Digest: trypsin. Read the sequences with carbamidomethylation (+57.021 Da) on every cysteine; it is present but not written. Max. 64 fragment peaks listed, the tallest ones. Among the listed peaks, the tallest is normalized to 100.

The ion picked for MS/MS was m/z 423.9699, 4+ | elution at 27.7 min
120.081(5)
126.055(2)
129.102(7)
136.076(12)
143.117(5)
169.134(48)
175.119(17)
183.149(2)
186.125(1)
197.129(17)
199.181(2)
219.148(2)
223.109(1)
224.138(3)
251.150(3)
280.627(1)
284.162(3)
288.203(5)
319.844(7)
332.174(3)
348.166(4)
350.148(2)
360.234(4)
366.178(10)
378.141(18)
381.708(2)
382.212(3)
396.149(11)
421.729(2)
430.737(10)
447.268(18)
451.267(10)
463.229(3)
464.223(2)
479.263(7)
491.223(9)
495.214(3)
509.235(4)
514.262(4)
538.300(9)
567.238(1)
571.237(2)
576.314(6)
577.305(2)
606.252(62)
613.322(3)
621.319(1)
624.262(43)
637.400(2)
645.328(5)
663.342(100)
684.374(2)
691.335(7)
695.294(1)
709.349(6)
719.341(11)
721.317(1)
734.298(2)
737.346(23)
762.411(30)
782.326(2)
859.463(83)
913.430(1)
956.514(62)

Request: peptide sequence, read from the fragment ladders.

Precursor m/z = 423.9699, charge = 4+, neutral mass = 1691.850 Da.

The y ladder begins at 19.018 (water plus a proton) and is read from the C-terminus:
y1 175.119: +156.101 = R
y3 360.234: +185.115 = maybe G + K; order not shown
y4 447.268: +87.034 = S
y5 576.314: +129.046 = E
y6 663.342: +87.028 = S
y7 762.411: +99.069 = V
y8 859.463: +97.052 = P
y9 956.514: +97.051 = P
Gap between the last y ion and the whole peptide (MH+): 736.34 = a stretch that the mass alone does not identify

b ions: N-terminus first, starting mass one proton (1.007):
b? 396.149: +395.142 = a stretch that the mass alone does not identify
b? 509.235: +113.086 = L/I
b? 624.262: +115.027 = D
b? 737.346: +113.084 = L/I

These singly charged ions give only part of the sequence: {395.142}LDLPPVSES{185.115}R. Mass does not tell L from I, so L stands for either.

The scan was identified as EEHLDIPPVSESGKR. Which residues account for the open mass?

- EEH: calculated 395.144, observed 395.142
- GK: calculated 185.116, observed 185.115
The whole peptide comes to 1691.848 Da, against 1691.850 measured.

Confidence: 99%
Peak labels: 169.134 is internal PV-CO, 175.119 is y1, 186.125 is internal GK, 197.129 is internal PV, 224.138 is y4 2+, 251.150 is internal HL, 284.162 is internal PVS, 332.174 is y6 2+, 360.234 is y3, 366.178 is internal HLD, 378.141 is b3-H2O, 381.708 is y7 2+, 396.149 is b3, 447.268 is y4, 479.263 is internal HLDI, 491.223 is b4-H2O, 509.235 is b4, 576.314 is y5, 606.252 is b5-H2O, 624.262 is b5, 645.328 is y6-H2O, 663.342 is y6, 709.349 is a6, 719.341 is b6-H2O, 737.346 is b6, 762.411 is y7, 859.463 is y8, 956.514 is y9